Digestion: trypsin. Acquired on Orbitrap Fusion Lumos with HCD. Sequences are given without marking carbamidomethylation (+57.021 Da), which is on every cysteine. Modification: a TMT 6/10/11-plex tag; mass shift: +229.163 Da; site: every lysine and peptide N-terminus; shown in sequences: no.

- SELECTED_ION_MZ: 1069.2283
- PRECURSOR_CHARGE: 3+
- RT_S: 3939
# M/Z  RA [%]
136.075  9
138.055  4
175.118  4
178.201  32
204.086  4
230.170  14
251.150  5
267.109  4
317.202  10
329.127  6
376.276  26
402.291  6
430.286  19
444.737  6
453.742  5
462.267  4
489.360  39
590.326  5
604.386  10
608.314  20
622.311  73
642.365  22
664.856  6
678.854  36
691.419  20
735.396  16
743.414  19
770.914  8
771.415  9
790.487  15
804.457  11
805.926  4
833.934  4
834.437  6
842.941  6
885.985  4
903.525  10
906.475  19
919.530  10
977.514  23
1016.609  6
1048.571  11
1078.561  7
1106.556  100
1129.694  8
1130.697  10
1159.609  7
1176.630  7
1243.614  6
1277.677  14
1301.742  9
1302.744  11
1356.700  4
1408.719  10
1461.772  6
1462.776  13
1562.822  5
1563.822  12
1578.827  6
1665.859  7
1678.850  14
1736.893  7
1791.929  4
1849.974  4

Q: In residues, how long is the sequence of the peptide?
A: The peptide has 25 residues.

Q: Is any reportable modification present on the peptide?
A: No, none to report.

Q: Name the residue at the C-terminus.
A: K, lysine.

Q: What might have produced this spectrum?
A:
1. SIPDTYAEHLIASGLMTQEEVSDIK	99%

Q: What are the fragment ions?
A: 136.075 = Y immonium, 230.170 = whole tag, 251.150 = int. HL, 267.109 = int. EH, 317.202 = b1, 376.276 = y1, 402.291 = a2, 430.286 = b2, 489.360 = y2, 604.386 = y3, 622.311 = b9^2, 642.365 = b4, 678.854 = b10^2, 691.419 = y4, 735.396 = b11^2, 743.414 = b5, 770.914 = b12^2, 771.415 = b12^2 13C, 790.487 = y5, 833.934 = b14-H2O^2, 834.437 = b14-H2O^2 13C, 842.941 = b14^2, 906.475 = b6, 919.530 = y6, 977.514 = b7, 1048.571 = y7, 1078.561 = a8, 1106.556 = b8, 1159.609 = y8-NH3, 1176.630 = y8, 1243.614 = b9, 1277.677 = y9, 1356.700 = b10, 1408.719 = y10, 1578.827 = y12, 1665.859 = y13, 1736.893 = y14, 1849.974 = y15

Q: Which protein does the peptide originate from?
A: 2-oxoadipate dehydrogenase complex component E1 (Dhtkd1, A2ATU0), residues 458 to 482.